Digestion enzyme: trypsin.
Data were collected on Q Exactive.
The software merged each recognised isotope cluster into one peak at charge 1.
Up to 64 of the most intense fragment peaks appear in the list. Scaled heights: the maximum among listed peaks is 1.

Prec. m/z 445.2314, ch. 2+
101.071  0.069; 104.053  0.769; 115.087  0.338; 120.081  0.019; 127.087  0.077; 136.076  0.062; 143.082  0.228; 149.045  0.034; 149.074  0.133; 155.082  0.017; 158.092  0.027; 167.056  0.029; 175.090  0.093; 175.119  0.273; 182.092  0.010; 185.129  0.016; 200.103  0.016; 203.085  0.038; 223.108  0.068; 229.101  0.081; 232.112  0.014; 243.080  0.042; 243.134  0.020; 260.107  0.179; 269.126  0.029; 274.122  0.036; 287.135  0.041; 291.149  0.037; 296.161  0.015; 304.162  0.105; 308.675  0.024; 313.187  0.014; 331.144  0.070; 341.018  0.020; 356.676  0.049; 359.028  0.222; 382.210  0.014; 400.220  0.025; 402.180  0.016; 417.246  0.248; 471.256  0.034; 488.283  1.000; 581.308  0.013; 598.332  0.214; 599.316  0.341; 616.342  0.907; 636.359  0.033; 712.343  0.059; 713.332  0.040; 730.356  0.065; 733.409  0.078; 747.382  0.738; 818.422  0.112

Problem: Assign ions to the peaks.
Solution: y1 = 175.12, y2 = 304.16, y3 = 417.25, y4 = 488.28, y5 = 616.34, y5++ = 308.68, y6 = 747.38, y7 = 818.42, b2 = 143.08, b3 = 274.12, b4 = 402.18, y1-NH3 = 158.09, y2-NH3 = 287.14, y3-NH3 = 400.22, y4-NH3 = 471.26, y5-H2O = 598.33, y5-NH3 = 599.32, y6-NH3 = 730.36, a2 = 115.09, internal AM-CO = 175.09, internal AL = 185.13, internal QA = 200.10, internal AM = 203.09, internal MQ-CO = 232.11, internal LE = 243.13, internal MQ = 260.11, internal QAL = 313.19, internal AMQ = 331.14, imm Q = 101.07, imm M = 104.05

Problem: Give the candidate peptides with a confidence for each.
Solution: AAMQALER
Match confidence: 99%
Lower-ranked matches: none close

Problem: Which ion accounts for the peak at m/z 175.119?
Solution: You are looking at y1 at m/z 175.119, which corresponds to the last residue (R), charge 1+.

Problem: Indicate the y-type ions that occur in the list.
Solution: y1, y2, y3, y4, y5, y6 and y7.